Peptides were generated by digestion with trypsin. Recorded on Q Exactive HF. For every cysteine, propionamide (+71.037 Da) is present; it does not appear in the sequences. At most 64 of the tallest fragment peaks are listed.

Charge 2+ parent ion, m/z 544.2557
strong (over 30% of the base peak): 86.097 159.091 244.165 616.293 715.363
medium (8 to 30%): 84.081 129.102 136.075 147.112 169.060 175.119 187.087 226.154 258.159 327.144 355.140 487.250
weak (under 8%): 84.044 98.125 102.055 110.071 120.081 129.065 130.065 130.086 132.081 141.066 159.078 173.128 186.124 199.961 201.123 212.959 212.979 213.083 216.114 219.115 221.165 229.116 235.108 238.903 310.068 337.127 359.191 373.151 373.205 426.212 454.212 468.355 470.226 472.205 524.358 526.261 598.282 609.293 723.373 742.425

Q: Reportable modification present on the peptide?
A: No reportable modification.

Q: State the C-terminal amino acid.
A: K, that is, lysine.

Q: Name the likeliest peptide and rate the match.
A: EGWVEQDPK (99%)

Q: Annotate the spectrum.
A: 84.044: immonium E-H2O, 84.081: immonium K-NH3, 102.055: a1+, 129.102: y1-H2O+, 130.086: y1-NH3+, 147.112: y1+, 159.078: a2+, 159.091: immonium W, 169.060: b2-H2O+, 201.123: internal VE-CO, 226.154: y2-H2O+, 229.116: internal VE, 244.165: y2+, 355.140: b3-H2O+, 359.191: y3+, 373.151: b3+, 454.212: b4-H2O+, 470.226: y4-NH3+, 472.205: internal VEQD, 487.250: y4+, 598.282: y5-H2O+, 616.293: y5+, 715.363: y6+

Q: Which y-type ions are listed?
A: y1, y2, y3, y4, y5 and y6.